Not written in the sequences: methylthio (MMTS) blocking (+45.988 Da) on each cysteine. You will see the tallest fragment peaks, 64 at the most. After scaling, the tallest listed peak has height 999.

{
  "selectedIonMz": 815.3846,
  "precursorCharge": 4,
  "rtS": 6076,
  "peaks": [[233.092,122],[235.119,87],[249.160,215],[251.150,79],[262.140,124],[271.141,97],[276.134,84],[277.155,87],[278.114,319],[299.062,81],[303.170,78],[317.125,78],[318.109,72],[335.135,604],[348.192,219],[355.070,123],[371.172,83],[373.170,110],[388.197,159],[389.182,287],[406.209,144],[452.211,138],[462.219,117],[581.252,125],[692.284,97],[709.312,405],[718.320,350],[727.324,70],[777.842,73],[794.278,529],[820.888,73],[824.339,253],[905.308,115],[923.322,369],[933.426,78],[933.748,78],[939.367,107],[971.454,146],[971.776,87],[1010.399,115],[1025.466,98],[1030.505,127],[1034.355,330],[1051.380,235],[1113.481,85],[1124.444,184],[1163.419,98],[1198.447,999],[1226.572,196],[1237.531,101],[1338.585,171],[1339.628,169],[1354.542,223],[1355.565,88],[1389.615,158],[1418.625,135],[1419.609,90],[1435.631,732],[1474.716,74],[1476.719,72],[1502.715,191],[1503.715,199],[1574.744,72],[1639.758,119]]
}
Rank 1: ALYLQQRPEDETELHPTLNADDQECKR [0.99]
Molecular formula: C136H216N40O49S2 | Calculated monoisotopic mass: 3257.5081 Da | Matched intensity: 30% | Source protein: Serine-protein kinase ATM (ATM, Q13315) | Position in protein: 2967-2993 | Taxon: Homo sapiens | Neutral mass: 3257.509 Da
Ion assignments:
  348.192 b3
  452.211 y3
  581.252 y4
  692.284 y5-NH3
  709.312 y5
  718.320 y12^2+
  777.842 y13-H2O^2+
  824.339 y6
  933.426 y23^3+
  939.367 y7
  1010.399 y8
  1025.466 y25^3+
  1124.444 y9
  1237.531 y10
  1338.585 y11
  1339.628 b23^2+
  1435.631 y12

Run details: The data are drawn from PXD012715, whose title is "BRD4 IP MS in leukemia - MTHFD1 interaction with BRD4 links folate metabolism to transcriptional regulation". Taxonomy: Homo sapiens. Sample details: strain: MV4-11; material: nuclear extract of leukemia cells; treatment: anti-BRD4 pull-down; extract: BRD4 immunopurification, on-bead digest. Digestion: trypsin. Precursors were fragmented using HCD; instrument: Q Exactive.